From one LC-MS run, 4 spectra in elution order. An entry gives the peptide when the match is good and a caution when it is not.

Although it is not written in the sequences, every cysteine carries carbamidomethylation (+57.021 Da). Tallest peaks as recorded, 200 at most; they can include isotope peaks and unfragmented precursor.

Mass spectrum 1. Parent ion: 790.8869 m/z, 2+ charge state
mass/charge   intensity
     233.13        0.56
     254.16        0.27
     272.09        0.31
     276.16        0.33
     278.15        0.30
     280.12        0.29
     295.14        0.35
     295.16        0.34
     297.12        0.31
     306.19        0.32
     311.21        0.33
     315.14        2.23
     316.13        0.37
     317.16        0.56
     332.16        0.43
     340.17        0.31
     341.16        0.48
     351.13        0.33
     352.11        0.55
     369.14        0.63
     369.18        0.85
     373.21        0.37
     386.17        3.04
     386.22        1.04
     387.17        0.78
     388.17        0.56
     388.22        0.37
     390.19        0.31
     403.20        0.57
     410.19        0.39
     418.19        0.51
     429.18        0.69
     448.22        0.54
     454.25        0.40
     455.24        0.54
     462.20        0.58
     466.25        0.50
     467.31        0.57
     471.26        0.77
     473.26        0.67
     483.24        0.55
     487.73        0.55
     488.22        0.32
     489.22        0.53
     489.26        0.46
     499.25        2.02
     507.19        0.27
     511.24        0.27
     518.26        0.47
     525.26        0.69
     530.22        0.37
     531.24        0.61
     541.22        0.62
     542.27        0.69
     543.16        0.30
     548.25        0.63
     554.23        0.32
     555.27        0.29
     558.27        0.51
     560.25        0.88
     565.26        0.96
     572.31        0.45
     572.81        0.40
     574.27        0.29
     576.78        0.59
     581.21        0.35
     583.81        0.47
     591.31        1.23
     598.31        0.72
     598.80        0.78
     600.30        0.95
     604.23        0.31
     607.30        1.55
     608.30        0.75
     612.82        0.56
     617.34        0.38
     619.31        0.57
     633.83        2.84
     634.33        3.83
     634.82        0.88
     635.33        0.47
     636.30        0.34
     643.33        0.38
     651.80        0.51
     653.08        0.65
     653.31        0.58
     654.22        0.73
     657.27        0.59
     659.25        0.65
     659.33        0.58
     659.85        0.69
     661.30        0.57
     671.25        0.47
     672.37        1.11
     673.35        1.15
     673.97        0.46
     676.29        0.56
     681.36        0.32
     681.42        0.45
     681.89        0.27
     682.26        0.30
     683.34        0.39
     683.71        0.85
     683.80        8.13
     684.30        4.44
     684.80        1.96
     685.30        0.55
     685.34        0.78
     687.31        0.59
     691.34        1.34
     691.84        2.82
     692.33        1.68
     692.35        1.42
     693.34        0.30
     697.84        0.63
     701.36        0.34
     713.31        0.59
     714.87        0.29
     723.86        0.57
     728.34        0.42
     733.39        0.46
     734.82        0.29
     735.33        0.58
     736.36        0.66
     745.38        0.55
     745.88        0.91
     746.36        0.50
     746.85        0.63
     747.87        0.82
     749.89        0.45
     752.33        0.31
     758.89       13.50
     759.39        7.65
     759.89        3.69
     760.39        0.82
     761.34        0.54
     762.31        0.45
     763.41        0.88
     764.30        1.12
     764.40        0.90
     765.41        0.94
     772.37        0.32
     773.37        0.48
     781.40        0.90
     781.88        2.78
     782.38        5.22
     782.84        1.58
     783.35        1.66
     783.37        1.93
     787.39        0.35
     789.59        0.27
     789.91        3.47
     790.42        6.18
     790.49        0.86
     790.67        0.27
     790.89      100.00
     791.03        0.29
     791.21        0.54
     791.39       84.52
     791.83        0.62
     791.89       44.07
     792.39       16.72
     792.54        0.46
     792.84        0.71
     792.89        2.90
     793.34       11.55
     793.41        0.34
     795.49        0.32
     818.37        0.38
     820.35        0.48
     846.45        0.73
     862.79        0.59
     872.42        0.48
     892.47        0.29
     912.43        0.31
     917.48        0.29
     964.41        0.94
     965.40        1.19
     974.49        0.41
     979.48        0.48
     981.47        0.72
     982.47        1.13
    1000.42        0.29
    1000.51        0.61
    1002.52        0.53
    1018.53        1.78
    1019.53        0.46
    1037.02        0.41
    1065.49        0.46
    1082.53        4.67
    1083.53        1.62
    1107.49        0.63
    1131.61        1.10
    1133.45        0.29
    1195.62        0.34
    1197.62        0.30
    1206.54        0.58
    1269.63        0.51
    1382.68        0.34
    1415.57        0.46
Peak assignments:
* 276.16 = y2 +EK
* 607.30 = y5 +PYA
* 763.41 = y6 +R
* 981.47 = y8 +AM[Oxidation]
* 1082.53 = y9 +T
* 1195.62 = y10 +I
* 598.31 = y10++
* 633.83 = y11++ +A
* 691.34 = y12++ +D
* 386.17 = b4
* 499.25 = b5 +I
* 600.30 = b6 +T
* 818.37 = b8 +AM[Oxidation]
* 487.73 = b9++ +R
* 653.31 = b12++ +PYA
* 917.48 = y8-CH4SO
* 1018.53 = y9-CH4SO
* 1065.49 = y9-NH3
* 1131.61 = y10-CH4SO
* 746.36 = y13-H2O++
* 746.85 = y13-NH3++
* 297.12 = b3-H2O
* 369.14 = b4-NH3
* 471.26 = a5
* 758.89 = p-CH4SO++
* 781.88 = p-H2O++
* 782.38 = p-NH3++
* 790.89 = p++
* 332.16 = internal PYA
* 387.17 = b4 M+1
* 634.33 = y11++ M+1
* 759.39 = p-CH4SO++ M+1
* 759.89 = p-CH4SO++ M+2
* 760.39 = p-CH4SO++ M+3
* 791.39 = p++ M+1
* 791.89 = p++ M+2
* 792.39 = p++ M+3
* 1019.53 = y9-CH4SO M+1
* 1083.53 = y9 M+1
Proposed peptide: AQDAITAM[Oxidation]RPYAEK
Est. probability: 0.99
Matched intensity: 71%
Bond coverage: 8 of 13
Measured neutral mass: 1579.759 Da

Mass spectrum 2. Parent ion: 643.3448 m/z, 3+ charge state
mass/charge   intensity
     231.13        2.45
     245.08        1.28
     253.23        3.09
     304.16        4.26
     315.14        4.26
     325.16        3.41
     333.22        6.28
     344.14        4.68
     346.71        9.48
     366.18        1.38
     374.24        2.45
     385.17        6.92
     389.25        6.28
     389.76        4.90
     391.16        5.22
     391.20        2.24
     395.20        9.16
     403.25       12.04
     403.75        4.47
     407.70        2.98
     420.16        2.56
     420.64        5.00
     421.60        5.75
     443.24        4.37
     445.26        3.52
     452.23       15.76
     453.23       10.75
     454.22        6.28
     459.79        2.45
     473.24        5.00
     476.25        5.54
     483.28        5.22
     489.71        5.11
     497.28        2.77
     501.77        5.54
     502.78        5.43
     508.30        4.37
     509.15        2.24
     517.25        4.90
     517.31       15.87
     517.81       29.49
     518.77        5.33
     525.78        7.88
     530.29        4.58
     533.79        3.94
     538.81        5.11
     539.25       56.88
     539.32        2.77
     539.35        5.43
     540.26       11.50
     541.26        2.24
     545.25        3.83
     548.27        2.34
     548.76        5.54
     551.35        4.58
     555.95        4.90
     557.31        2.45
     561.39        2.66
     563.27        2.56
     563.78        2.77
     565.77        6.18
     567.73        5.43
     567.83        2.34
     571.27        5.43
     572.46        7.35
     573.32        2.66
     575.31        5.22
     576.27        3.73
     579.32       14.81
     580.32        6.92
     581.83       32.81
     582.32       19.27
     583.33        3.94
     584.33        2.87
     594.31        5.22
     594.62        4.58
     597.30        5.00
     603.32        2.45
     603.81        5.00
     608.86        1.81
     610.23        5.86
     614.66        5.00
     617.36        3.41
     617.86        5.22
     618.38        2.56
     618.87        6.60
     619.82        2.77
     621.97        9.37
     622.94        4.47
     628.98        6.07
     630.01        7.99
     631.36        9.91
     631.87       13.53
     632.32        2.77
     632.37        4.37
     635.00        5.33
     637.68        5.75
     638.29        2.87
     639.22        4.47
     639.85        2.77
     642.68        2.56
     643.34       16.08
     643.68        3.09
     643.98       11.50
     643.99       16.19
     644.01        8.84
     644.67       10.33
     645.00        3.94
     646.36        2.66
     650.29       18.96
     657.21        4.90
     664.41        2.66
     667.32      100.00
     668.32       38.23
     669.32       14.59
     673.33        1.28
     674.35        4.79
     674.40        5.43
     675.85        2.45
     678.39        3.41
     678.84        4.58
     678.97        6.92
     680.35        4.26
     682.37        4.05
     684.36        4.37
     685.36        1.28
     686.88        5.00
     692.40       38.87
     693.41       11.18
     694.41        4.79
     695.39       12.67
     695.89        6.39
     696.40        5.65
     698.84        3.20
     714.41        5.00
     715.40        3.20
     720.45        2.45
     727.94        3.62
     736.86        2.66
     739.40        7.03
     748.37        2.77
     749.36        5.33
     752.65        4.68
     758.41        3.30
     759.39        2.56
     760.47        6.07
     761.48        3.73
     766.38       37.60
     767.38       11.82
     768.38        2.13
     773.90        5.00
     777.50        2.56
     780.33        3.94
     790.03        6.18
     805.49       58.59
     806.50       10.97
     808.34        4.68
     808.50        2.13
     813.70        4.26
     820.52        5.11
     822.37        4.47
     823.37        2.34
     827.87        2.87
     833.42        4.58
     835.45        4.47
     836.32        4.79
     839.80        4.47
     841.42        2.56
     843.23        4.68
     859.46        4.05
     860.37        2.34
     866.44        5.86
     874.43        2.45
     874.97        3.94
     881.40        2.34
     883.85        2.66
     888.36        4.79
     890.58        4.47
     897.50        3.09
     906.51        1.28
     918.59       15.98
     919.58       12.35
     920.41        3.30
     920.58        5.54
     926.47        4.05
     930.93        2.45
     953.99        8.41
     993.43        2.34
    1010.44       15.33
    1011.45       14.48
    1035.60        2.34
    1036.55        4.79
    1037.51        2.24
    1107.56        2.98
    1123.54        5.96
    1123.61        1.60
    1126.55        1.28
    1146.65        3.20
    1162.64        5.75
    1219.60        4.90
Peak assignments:
* 395.20 = y3 +YGR
* 452.23 = y4 +G
* 539.25 = y5 +S
* 667.32 = y6 +Q
* 766.38 = y7 +V
* 1010.44 = y9 +DE
* 1123.54 = y10 +L
* 579.32 = b5
* 692.40 = b6 +L
* 346.71 = b6++
* 805.49 = b7 +I
* 403.25 = b7++
* 918.59 = b8 +L
* 459.79 = b8++
* 517.31 = b9++ +D
* 1162.64 = b10 +E
* 581.83 = b10++
* 631.36 = b11++ +V
* 695.39 = b12++ +Q
* 650.29 = y6-NH3
* 325.16 = y6-H2O++
* 748.37 = y7-H2O
* 749.36 = y7-NH3
* 993.43 = y9-NH3
* 1219.60 = y11-NH3
* 674.40 = b6-H2O
* 508.30 = b9-H2O++
* 573.32 = b10-NH3++
* 686.88 = b12-NH3++
* 758.41 = b14-H2O++
* 664.41 = a6
* 777.50 = a7
* 890.58 = a8
* 637.68 = p-NH3+++
* 643.34 = p+++
* 344.14 = internal DEV
* 540.26 = y5 M+1
* 541.26 = y5 M+2
* 580.32 = b5 M+1
* 631.87 = b11++ M+1
* 632.37 = b11++ M+2
* 643.68 = p+++ M+1
* 668.32 = y6 M+1
* 669.32 = y6 M+2
* 693.41 = b6 M+1
* 694.41 = b6 M+2
* 695.89 = b12++ M+1
* 696.40 = b12++ M+2
* 767.38 = y7 M+1
* 768.38 = y7 M+2
* 806.50 = b7 M+1
* 1011.45 = y9 M+1
Proposed peptide: KHDVVLILDEVQSGYGR
Est. probability: 0.99
Matched intensity: 51%
Bond coverage: 10 of 16
Measured neutral mass: 1927.013 Da

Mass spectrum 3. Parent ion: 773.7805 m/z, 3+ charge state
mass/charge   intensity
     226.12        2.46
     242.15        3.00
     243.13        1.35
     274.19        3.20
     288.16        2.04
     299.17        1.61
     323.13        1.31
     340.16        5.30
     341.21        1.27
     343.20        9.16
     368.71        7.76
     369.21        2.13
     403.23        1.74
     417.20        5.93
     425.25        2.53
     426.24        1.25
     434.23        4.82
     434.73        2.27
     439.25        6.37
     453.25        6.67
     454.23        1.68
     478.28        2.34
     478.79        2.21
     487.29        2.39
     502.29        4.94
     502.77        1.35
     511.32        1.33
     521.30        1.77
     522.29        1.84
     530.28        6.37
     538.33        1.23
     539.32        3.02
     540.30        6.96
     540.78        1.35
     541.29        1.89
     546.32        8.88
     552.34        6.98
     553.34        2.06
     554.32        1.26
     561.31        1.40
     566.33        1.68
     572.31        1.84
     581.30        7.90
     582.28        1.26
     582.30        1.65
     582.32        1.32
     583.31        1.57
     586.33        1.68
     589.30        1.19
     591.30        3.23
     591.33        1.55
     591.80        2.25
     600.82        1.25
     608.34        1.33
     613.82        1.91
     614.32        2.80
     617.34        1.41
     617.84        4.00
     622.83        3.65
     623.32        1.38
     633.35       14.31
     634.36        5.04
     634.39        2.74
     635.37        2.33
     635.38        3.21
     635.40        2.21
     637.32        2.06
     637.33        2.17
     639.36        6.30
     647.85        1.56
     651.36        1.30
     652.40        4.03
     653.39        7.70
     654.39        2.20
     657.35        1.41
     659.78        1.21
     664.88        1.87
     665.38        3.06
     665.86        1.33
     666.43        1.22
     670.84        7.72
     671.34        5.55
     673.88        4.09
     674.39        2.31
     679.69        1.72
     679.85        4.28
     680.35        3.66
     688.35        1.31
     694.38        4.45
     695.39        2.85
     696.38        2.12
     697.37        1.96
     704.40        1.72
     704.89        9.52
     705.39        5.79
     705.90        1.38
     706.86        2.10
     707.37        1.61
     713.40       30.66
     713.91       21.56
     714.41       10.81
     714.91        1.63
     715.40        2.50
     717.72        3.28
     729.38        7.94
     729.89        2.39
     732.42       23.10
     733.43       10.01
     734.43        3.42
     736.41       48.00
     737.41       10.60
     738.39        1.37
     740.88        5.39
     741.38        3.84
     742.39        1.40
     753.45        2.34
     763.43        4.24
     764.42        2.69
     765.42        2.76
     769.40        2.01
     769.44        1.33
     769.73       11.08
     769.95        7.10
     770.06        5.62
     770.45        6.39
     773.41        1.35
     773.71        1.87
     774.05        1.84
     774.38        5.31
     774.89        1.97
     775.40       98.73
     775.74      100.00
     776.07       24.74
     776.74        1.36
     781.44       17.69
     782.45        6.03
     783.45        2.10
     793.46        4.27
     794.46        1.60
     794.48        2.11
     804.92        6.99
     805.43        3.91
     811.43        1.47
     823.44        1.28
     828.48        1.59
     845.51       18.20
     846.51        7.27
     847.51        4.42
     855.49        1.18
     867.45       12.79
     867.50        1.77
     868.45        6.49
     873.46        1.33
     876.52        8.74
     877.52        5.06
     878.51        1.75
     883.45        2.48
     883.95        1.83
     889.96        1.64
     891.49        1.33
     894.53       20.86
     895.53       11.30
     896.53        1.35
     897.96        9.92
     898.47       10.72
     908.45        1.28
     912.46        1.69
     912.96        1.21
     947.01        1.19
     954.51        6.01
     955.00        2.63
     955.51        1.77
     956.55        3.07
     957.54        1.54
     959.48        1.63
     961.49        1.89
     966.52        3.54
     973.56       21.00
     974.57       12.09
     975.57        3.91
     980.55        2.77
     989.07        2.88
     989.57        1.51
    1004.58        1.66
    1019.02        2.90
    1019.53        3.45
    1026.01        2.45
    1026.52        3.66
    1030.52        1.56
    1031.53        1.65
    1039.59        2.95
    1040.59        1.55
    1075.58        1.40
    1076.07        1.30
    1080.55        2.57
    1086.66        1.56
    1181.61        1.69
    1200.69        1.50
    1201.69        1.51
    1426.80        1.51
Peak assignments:
* 546.32 = y5
* 633.35 = y6 +S
* 732.42 = y7 +V
* 845.51 = y8 +I
* 973.56 = y9 +Q
* 487.29 = y9++
* 1086.66 = y10 +I
* 1200.69 = y11 +N
* 664.88 = y12++ +Q
* 713.40 = y13++ +P
* 769.95 = y14++ +I
* 989.07 = y18++
* 1039.59 = y19++ +T
* 242.15 = b2 +LQ
* 343.20 = b3 +T
* 539.32 = b5 +PV
* 652.40 = b6 +L
* 781.44 = b7 +E
* 894.53 = b8 +I
* 828.48 = y8-NH3
* 956.55 = y9-NH3
* 478.28 = y9-H2O++
* 704.40 = y13-H2O++
* 704.89 = y13-NH3++
* 980.55 = y18-NH3++
* 521.30 = b5-H2O
* 522.29 = b5-NH3
* 634.39 = b6-H2O
* 635.38 = b6-NH3
* 763.43 = b7-H2O
* 764.42 = b7-NH3
* 876.52 = b8-H2O
* 511.32 = a5
* 753.45 = a7
* 340.16 = internal PQN
* 426.24 = internal QTPV
* 439.25 = internal PVLE
* 453.25 = internal IPQN
* 552.34 = internal PVLEI
* 581.30 = internal PQNIQ
* 694.38 = internal PQNIQI
* 553.34 = internal PVLEI M+1
* 582.30 = internal PQNIQ M+1
* 634.36 = y6 M+1
* 635.40 = b6-H2O M+1
* 695.39 = internal PQNIQI M+1
* 705.39 = y13-NH3++ M+1
* 705.90 = y13-NH3++ M+2
* 713.91 = y13++ M+1
* 714.41 = y13++ M+2
* 714.91 = y13++ M+3
* 733.43 = y7 M+1
* 734.43 = y7 M+2
* 770.45 = y14++ M+1
* 782.45 = b7 M+1
* 783.45 = b7 M+2
* 846.51 = y8 M+1
* 847.51 = y8 M+2
* 877.52 = b8-H2O M+1
* 895.53 = b8 M+1
* 896.53 = b8 M+2
* 957.54 = y9-NH3 M+1
* 974.57 = y9 M+1
* 975.57 = y9 M+2
* 989.57 = y18++ M+1
* 1201.69 = y11 M+1
Proposed peptide: LQTPVLEIPQNIQIVSGQTLK
Est. probability: 0.99
Matched intensity: 39%
Bond coverage: 14 of 20
Measured neutral mass: 2318.320 Da

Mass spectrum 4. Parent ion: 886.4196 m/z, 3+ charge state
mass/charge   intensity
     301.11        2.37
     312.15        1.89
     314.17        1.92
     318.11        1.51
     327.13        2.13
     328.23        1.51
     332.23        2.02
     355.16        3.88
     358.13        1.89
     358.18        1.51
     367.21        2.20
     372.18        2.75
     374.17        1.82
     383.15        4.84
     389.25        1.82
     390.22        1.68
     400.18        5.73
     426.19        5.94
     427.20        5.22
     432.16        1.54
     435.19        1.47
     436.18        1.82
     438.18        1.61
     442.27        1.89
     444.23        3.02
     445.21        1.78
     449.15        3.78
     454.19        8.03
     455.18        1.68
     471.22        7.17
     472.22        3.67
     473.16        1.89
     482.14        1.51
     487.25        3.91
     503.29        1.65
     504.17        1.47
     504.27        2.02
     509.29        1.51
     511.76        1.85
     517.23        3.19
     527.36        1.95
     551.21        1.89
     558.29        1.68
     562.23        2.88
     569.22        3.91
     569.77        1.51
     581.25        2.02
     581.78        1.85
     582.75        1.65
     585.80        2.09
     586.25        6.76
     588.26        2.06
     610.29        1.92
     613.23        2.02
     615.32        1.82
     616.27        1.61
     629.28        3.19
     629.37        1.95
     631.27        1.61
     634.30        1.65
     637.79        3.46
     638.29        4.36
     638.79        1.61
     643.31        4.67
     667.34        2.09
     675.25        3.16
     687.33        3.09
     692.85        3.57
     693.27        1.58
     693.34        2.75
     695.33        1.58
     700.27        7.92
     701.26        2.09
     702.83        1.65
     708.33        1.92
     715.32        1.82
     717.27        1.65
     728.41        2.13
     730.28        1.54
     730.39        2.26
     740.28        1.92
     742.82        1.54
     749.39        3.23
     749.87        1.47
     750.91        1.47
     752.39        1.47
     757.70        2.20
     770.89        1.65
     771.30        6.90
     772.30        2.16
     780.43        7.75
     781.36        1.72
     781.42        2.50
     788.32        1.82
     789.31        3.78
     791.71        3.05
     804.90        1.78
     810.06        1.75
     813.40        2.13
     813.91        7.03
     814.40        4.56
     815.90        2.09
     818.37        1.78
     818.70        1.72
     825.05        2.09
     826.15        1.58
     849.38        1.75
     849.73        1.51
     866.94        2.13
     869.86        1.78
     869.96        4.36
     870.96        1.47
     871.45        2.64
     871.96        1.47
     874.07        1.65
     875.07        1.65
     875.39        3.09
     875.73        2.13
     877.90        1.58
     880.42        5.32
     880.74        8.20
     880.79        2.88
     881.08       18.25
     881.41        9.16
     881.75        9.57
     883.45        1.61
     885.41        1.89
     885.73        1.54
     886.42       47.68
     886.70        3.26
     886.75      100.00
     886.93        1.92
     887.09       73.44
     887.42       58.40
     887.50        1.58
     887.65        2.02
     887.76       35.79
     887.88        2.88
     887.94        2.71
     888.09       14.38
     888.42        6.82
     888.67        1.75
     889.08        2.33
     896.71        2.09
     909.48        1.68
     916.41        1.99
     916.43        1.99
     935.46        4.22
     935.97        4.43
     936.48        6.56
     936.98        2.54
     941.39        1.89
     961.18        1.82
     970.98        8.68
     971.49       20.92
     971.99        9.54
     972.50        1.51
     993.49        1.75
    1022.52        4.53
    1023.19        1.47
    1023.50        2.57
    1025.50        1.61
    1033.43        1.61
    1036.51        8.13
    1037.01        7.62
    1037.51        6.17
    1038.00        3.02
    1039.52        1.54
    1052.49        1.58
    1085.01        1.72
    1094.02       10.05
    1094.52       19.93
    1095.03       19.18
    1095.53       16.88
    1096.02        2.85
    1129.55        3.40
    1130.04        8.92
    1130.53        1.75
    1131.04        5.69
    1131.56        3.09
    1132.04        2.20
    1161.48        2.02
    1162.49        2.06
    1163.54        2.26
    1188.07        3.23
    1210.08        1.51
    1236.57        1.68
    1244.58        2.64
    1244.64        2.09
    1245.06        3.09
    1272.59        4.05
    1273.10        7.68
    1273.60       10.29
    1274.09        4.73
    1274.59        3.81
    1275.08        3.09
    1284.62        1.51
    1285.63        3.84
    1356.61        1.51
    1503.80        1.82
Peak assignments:
* 332.23 = y3 +GKK
* 389.25 = y4 +G
* 503.29 = y5 +N
* 390.22 = y7++ +LY
* 1022.52 = y9 +NE
* 511.76 = y9++
* 1284.62 = y11 +DF
* 813.40 = y14++ +ELV
* 869.96 = y15++ +I
* 935.46 = y16++ +M
* 970.98 = y17++ +A
* 1036.51 = y18++ +M
* 1094.02 = y19++ +D
* 1129.55 = y20++ +A
* 1272.59 = y23++ +GDN
* 400.18 = b4
* 471.22 = b5 +A
* 586.25 = b6 +D
* 717.27 = b7 +M
* 788.32 = b8 +A
* 1161.48 = b11 +MIE
* 634.30 = y11-NH3++
* 804.90 = y14-NH3++
* 1085.01 = y19-H2O++
* 383.15 = b4-NH3
* 454.19 = b5-NH3
* 569.22 = b6-NH3
* 700.27 = b7-NH3
* 771.30 = b8-NH3
* 1356.61 = b13-NH3
* 372.18 = a4
* 880.42 = p-H2O+++
* 880.74 = p-NH3+++
* 886.42 = p+++
* 301.11 = internal DNA
* 318.11 = internal ADM
* 358.13 = internal GDNA
* 449.15 = internal DMAM
* 487.25 = internal MIEL
* 472.22 = b5 M+1
* 772.30 = b8-NH3 M+1
* 881.08 = p-NH3+++ M+1
* 881.41 = p-NH3+++ M+2
* 881.75 = p-NH3+++ M+3
* 886.75 = p+++ M+1
* 887.09 = p+++ M+2
* 887.42 = p+++ M+3
* 935.97 = y16++ M+1
* 936.48 = y16++ M+2
* 936.98 = y16++ M+3
* 1037.01 = y18++ M+1
* 1037.51 = y18++ M+2
* 1094.52 = y19++ M+1
* 1095.03 = y19++ M+2
* 1095.53 = y19++ M+3
* 1273.10 = y23++ M+1
* 1273.60 = y23++ M+2
* 1274.09 = y23++ M+3
Proposed peptide: LGDNADMAMIELVDFNELYNGGKK
Est. probability: 0.75
Also possible: LGDNADMAMIELVDFNEIYNGGKK - 0.25
Measured neutral mass: 2656.237 Da

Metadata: Material from Flavobacterium sp. F52 was analysed. Sample details: material: whole cells; medium: minimal A medium with glucose. Proteins were subjected to digestion with trypsin. Measurements were performed with Orbitrap Fusion as the instrument.